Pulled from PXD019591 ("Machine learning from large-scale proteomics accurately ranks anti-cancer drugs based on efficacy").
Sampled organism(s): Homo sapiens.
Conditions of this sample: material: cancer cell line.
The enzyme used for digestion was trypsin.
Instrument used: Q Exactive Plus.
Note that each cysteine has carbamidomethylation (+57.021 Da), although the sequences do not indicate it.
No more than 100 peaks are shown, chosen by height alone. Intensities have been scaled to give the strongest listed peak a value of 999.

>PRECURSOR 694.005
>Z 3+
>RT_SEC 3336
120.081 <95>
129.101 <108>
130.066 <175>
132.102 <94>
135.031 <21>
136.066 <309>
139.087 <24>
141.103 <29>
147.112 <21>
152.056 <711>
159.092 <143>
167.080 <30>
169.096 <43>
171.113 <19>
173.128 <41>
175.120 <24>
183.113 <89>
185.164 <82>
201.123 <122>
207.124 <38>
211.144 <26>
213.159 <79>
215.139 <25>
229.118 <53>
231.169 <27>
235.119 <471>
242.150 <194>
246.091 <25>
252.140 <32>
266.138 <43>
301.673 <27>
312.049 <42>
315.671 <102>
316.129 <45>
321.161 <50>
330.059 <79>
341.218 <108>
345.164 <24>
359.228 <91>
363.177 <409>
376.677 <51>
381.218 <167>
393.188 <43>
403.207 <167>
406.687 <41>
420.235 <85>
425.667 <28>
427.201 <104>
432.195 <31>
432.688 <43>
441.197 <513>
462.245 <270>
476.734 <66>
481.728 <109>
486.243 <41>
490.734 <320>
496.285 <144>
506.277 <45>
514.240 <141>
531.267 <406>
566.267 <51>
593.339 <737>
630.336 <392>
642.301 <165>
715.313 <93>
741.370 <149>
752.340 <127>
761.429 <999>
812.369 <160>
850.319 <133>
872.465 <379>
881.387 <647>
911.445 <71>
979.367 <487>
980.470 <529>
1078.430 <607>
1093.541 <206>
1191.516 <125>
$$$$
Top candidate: S[Phospho]PNREWEVLQPAPHQVI
P(correct): 99%
Molecular formula: C90H139N26O29P
Monoisotopic mass: 2078.9939 Da
Intensity explained: 70%
Cleavages seen: 10 of 16
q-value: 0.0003
From protein: Nuclear receptor corepressor 1 (NCOR1, O75376)
Protein positions: 999-1015
Observed mass: 2078.993 Da
Residues the ladder does not order: S1-W6, P11-A12
Peak assignments:
y1: 132.102
int(PA-CO): 141.103
immonium W: 159.092
b2-H3PO4: 167.080
int(PA): 169.096
int(EV-CO): 201.123
int(PH-CO): 207.124
y2-H2O: 213.159
int(EV): 229.118
y2: 231.169
int(PH): 235.119
int(LQ): 242.150
int(EW): 316.129
y3-H2O: 341.218
y3: 359.228
int(PHQ): 363.177
b6-H3PO4++: 376.677
y7++: 381.218
int(PAPH): 403.207
b6++: 425.667
b7-H3PO4++: 441.197
int(PHQV): 462.245
b8-H3PO4++: 490.734
y4: 496.285
int(PAPHQ): 531.267
b5-H3PO4: 566.267
y5: 593.339
int(PAPHQV): 630.336
b6-H3PO4: 752.340
y7: 761.429
int(PNREWE): 812.369
b6: 850.319
y8-NH3: 872.465
b7-H3PO4: 881.387
b7: 979.367
b8: 1078.430
b9-H3PO4: 1093.541
b9: 1191.516